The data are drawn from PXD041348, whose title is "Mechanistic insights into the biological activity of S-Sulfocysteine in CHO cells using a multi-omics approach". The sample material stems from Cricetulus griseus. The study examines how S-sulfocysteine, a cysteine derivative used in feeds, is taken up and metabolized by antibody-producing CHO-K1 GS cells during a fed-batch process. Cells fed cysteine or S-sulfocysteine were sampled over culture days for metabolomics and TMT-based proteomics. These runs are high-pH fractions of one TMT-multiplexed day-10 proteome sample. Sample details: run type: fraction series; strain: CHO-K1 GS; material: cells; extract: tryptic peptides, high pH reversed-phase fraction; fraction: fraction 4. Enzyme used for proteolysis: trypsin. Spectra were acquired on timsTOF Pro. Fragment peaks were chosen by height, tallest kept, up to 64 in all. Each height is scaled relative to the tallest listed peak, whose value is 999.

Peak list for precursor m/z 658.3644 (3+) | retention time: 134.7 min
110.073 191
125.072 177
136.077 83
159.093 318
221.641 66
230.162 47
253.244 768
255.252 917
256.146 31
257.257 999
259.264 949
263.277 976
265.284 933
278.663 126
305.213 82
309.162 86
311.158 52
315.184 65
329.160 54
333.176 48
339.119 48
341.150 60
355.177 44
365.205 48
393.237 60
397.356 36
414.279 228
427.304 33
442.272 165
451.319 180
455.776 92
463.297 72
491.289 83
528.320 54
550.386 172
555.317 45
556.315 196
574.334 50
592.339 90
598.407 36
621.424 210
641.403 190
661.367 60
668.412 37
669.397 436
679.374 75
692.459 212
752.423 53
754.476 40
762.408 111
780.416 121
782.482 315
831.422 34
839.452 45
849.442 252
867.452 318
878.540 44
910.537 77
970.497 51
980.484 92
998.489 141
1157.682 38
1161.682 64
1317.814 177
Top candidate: [TMTpro]-WTSTSMPWAAVK[TMTpro] (confidence 99%)
Modifications: a TMTpro tag on the N-terminus and a TMTpro tag on K12
Monoisotopic mass: 1972.0737 Da
Error: -1.2 ppm
Cleavages seen: 11 of 11
Neutral mass: 1972.071 Da
Residues the ladder does not order: none
Peaks accounted for: y1 at 451.319 | y2 at 550.386 | y3 at 621.424 | y4 at 692.459 | y5 at 878.540 | b1 at 491.289 | b2 at 592.339 | b3 at 679.374 | b4 at 780.416 | b5 at 867.452 | b6 at 998.489 | b2-H2O at 574.334 | b3-H2O at 661.367 | b4-H2O at 762.408 | b5-H2O at 849.442 | b6-H2O at 980.484 | a1 at 463.297 | a4 at 752.423 | a5 at 839.452 | a6 at 970.497 | int. WAA at 329.160 | int. PWA at 355.177 | Imm-W at 159.093 | tag ion at 305.213